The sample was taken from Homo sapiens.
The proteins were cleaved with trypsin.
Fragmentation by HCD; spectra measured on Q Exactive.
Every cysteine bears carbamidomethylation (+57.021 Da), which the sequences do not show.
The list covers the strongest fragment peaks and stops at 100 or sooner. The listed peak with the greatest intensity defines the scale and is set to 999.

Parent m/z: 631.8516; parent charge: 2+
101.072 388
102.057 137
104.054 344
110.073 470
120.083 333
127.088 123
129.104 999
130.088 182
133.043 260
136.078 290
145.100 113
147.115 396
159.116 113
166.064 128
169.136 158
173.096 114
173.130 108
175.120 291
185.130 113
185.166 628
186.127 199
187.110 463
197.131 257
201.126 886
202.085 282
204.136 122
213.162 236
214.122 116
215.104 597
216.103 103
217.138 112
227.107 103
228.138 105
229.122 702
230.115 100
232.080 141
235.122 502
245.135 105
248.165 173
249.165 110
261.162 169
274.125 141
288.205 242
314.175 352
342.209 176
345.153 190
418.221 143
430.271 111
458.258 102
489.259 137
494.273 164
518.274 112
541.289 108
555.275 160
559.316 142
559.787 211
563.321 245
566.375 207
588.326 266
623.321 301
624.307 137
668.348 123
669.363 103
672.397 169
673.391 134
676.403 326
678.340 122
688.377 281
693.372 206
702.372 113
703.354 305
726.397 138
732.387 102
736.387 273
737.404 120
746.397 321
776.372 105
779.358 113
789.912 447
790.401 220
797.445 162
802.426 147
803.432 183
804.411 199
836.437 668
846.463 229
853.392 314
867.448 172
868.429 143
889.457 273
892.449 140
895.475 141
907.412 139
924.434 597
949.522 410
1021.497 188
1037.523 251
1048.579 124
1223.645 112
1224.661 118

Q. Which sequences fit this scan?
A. DVVICLSTTVR - secure

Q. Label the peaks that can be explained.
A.
immonium C(cam)	133.043
y1	175.120
a2	187.110
b2	215.104
b3	314.175
y5	563.321
y6	676.403
y7	836.437
y8	949.522
y9	1048.579